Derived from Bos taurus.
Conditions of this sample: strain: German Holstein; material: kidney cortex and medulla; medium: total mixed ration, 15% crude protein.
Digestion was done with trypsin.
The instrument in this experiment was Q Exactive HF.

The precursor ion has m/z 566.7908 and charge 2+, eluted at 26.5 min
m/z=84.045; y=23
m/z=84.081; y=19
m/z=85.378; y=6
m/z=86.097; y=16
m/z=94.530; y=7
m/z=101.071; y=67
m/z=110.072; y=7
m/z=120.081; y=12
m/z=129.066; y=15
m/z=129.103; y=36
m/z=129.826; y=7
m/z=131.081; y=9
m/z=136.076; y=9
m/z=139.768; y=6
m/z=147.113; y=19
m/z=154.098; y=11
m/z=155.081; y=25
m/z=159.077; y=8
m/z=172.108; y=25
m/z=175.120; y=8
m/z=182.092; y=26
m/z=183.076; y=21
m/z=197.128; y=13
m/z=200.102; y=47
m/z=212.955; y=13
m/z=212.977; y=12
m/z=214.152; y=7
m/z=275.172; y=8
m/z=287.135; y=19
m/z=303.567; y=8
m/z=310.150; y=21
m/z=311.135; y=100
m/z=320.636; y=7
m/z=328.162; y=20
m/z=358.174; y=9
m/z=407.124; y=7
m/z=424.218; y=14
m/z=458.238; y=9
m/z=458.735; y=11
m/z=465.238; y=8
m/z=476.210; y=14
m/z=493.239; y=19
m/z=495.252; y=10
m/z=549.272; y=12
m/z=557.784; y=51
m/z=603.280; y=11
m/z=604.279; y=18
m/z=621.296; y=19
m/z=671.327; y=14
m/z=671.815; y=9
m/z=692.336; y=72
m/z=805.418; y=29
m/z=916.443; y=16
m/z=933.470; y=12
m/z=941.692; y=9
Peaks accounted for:
immonium Q-NH3: 84.045
immonium K-NH3: 84.081
immonium L/I: 86.097
a1: 101.071
y1-H2O: 129.103
y1: 147.113
a2: 172.108
b2-H2O: 182.092
b2-NH3: 183.076
b2: 200.102
y2: 275.172
b3-H2O: 310.150
b3-NH3: 311.135
b3: 328.162
b4-NH3: 424.218
y3-NH3: 476.210
y3: 493.239
b5-NH3: 495.252
precursor-H2O++: 557.784
y4: 621.296
y5: 692.336
y6: 805.418
y7-NH3: 916.443
y7: 933.470
Assignment: QAQLAQW(+31.99)QK
Match confidence: 90%
Alternatives: none in contention
Formula: C49H77N15O16
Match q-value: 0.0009
Protein: Cytochrome c oxidase assembly factor 3 homolog, mitochondrial (COA3, Q3T0E3)
Protein positions: 40-48
Order not shown by the fragments: Q1-A2